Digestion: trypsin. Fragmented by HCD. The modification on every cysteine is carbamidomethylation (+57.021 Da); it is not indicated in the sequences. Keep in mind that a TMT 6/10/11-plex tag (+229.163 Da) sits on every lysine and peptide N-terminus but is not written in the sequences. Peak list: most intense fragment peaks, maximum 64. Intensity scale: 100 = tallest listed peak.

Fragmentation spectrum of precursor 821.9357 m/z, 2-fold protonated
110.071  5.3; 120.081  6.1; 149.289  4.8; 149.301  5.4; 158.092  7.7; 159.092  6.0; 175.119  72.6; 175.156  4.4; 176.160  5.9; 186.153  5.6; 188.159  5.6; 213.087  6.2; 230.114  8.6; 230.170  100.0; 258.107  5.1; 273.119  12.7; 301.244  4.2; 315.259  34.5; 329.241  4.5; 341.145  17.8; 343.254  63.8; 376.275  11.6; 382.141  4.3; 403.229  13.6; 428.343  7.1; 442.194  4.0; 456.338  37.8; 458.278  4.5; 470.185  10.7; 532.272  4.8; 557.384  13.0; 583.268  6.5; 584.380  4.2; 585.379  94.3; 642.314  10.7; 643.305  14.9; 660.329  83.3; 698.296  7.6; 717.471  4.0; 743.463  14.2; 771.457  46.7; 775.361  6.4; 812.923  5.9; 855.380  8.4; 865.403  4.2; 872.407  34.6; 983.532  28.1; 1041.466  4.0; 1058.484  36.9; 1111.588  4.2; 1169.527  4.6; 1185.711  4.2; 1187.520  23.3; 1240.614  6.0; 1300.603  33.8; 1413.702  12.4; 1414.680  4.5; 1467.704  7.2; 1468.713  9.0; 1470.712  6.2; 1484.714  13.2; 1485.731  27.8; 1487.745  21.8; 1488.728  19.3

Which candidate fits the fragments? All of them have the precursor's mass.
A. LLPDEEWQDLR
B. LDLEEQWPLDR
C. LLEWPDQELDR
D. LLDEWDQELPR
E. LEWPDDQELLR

C
The matched b and y ions number 6 for A, 5 for B, 15 for C, 5 for D and 3 for E.

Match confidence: 99%
Explained peaks:
ion	m/z
y1	175.119
y3	403.229
y4	532.272
y5	660.329
y6	775.361
y7	872.407
y8	1058.484
y9	1187.520
y10	1300.603
b1	343.254
b2	456.338
b3	585.379
b4	771.457
b6	983.532
b7	1111.588
y1-NH3	158.092
y2-NH3	273.119
y5-H2O	642.314
y5-NH3	643.305
y7-NH3	855.380
y8-NH3	1041.466
y9-H2O	1169.527
a1	315.259
a2	428.343
a3	557.384
a4	743.463
parent-H2O²⁺	812.923
internal-PD	213.087
internal-QE-CO	230.114
internal-QE	258.107
internal-PDQ	341.145
internal-PDQE	470.185
internal-PDQEL	583.268
internal-PDQELD	698.296
imm. W	159.092
cleaved tag	230.170